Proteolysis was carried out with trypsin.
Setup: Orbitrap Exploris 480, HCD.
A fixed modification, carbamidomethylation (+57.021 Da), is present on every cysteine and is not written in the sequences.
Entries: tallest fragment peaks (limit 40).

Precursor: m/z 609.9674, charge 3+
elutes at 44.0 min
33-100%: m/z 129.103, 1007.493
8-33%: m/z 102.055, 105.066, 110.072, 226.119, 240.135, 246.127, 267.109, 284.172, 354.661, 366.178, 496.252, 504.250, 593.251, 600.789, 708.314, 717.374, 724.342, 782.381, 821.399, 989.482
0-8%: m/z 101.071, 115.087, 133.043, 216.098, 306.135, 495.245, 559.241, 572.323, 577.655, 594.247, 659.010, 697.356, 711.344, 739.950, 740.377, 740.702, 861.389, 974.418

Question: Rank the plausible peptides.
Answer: EHVMNPLPQATNPDHK (near certain)

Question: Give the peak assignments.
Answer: [(101.071, "immonium Q"), (102.055, "a1"), (110.072, "immonium H"), (129.103, "y1-H2O"), (216.098, "internal-TN"), (226.119, "internal-PQ"), (267.109, "b2"), (284.172, "y2"), (306.135, "b5 2+"), (354.661, "b6 2+"), (366.178, "b3"), (495.245, "y9-H2O 2+"), (496.252, "y4"), (504.250, "y9 2+"), (593.251, "b5-H2O"), (708.314, "b6"), (711.344, "y6"), (782.381, "y7"), (821.399, "b7"), (989.482, "y9-H2O"), (1007.493, "y9")]

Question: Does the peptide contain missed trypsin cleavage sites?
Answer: Zero missed sites.

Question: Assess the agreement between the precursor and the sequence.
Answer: The error is +3.8 ppm relative to the theoretical m/z of 609.9651.